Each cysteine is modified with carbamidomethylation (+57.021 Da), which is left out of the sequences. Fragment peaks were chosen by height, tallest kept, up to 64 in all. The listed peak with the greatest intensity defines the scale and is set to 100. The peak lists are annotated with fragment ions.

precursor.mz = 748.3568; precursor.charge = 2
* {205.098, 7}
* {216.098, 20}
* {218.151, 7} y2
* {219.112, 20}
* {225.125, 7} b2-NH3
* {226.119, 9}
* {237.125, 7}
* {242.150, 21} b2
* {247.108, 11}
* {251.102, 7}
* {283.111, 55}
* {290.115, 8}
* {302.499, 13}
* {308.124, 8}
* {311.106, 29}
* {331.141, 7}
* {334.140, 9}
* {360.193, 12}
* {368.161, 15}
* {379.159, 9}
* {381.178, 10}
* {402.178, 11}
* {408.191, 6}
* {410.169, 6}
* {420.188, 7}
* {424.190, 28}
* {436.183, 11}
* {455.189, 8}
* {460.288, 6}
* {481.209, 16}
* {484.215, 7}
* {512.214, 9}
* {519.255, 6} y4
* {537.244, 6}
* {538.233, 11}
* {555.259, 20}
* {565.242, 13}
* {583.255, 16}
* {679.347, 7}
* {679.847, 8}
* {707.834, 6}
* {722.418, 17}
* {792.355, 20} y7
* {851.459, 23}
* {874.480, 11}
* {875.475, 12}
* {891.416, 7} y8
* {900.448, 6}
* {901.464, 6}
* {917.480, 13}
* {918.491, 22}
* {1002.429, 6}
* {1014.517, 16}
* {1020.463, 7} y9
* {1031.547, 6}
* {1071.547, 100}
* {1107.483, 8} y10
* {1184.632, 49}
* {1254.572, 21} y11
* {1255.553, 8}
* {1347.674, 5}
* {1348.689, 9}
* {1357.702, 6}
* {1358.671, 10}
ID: LQFSEVGTDWDAK
Certainty: 0.90
Modifications: none
Formula: C67H98N16O23
Calculated monoisotopic mass: 1494.6991 Da
Error: -0.0 ppm
Share of listed intensity explained: 12%
Protein: Xylosyltransferase 1 (XYLT1, Q86Y38)
Species: Homo sapiens
Precursor neutral mass: 1494.699 Da
Residues whose order the peaks leave open: L1-Q2, G7-D9, W10-D11, A12-K13
Likely interfering peptide: M[Oxidation]YLGYEYVTAIR [z=2] - b2 311.106, b3 424.190, y4 460.288, b4 481.209, y6 722.418, y7 851.459, y9 1071.547, y10 1184.632

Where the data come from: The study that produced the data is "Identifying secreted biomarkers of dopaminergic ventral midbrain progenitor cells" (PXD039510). organism=Homo sapiens. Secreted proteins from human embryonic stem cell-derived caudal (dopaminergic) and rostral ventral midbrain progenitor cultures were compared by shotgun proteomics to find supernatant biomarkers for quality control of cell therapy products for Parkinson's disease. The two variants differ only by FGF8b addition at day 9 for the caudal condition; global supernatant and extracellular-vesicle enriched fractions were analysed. Conditions of this sample: method: label-free LC-MS/MS, Q Exactive HF-X. The digest was prepared with trypsin. Fragment ions were generated by HCD.